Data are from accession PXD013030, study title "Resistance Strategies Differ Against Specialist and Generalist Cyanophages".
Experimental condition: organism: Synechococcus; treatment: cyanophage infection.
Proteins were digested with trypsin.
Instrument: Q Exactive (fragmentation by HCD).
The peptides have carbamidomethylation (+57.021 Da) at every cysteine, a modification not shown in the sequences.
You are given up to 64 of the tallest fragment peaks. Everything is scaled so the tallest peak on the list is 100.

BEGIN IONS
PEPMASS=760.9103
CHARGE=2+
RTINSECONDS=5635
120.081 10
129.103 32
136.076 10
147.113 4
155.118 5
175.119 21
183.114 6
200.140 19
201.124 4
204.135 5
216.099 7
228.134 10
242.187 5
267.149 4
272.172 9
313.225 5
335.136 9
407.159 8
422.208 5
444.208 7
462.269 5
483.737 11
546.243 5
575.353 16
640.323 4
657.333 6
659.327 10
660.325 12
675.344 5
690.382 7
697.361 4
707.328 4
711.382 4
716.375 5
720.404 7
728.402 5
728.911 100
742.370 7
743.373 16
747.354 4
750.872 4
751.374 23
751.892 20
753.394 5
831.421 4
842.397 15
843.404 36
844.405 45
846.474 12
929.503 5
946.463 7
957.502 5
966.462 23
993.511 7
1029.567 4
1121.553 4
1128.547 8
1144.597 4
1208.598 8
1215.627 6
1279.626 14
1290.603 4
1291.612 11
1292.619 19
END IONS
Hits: {"KLASQM[Oxidation]GVDLSTVR": "99%"}
Chemical formula: C63H113N19O22S; Precursor error: +2.1 ppm; Intensity explained: 36%; Cleavages seen: 9 of 13; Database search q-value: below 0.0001; Precursor neutral mass: 1519.806 Da
Peak identities:
175.119 → y1
242.187 → b2
313.225 → b3
462.269 → y4
575.353 → y5
640.323 → y12²⁺
657.333 → b6-H2O
675.344 → b6
690.382 → y6
728.911 → precursor-CH4SO²⁺
751.892 → precursor-H2O²⁺
846.474 → y8
929.503 → y9-CH4SO
946.463 → b9
993.511 → y9
1121.553 → y10
1144.597 → y11-CH4SO
1208.598 → y11
1279.626 → y12